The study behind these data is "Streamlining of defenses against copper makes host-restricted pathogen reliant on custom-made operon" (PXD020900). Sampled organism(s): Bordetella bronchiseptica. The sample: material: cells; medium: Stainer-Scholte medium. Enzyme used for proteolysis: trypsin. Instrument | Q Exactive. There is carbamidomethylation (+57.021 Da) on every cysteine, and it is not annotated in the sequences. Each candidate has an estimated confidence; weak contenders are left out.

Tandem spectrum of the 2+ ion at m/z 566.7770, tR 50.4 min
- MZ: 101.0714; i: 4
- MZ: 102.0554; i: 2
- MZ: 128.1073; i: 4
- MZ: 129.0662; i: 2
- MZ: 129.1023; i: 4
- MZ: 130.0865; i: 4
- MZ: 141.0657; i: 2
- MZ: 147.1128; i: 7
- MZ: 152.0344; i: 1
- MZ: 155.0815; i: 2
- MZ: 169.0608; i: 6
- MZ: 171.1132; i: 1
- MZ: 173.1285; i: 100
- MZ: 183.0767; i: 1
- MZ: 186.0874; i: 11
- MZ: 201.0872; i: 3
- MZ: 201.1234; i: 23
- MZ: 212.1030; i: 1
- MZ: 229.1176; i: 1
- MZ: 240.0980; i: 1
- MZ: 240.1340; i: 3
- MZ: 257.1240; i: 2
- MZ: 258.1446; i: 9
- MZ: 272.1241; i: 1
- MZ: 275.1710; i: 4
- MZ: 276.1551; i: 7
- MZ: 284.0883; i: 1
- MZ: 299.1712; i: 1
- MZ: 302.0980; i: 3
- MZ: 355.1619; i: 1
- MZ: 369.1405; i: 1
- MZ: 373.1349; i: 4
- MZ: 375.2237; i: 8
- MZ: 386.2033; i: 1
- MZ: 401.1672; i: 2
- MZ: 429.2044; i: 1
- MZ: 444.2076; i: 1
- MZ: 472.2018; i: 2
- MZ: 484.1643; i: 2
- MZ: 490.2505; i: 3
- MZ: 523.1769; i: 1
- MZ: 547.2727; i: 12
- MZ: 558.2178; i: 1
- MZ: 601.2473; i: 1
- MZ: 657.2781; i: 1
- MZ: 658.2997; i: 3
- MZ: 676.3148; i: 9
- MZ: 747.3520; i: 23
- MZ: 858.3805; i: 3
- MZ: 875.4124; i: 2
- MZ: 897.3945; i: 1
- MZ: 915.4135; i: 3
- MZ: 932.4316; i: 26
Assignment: SLGQAEGDVEK
Confidence: firm
Calculated mass: 1131.5408 Da | Error: -1.2 ppm | Share of listed intensity explained: 89% | Taxon: Bordetella bronchiseptica
Explained peaks:
m/z 147.1128: y1
m/z 276.1551: y2
m/z 375.2237: y3
m/z 490.2505: y4
m/z 547.2727: y5
m/z 676.3148: y6
m/z 747.3520: y7
m/z 875.4124: y8
m/z 932.4316: y9
m/z 201.1234: b2
m/z 258.1446: b3
m/z 386.2033: b4
m/z 129.1023: y1-18
m/z 130.0865: y1-17
m/z 658.2997: y6-18
m/z 858.3805: y8-17
m/z 429.2044: y8-18(2+)
m/z 915.4135: y9-17
m/z 240.1340: b3-18
m/z 173.1285: a2
m/z 171.1132: int(LG)
m/z 183.0767: int(AE-18)
m/z 186.0874: int(GQ)
m/z 201.0872: int(AE)
m/z 229.1176: int(VE)
m/z 257.1240: int(GQA)
m/z 272.1241: int(GDV)
m/z 284.0883: int(EGD-18)
m/z 299.1712: int(LGQ)
m/z 302.0980: int(EGD)
m/z 373.1349: int(AEGD)
m/z 401.1672: int(EGDV)
m/z 101.0714: imm. Q
m/z 102.0554: imm. E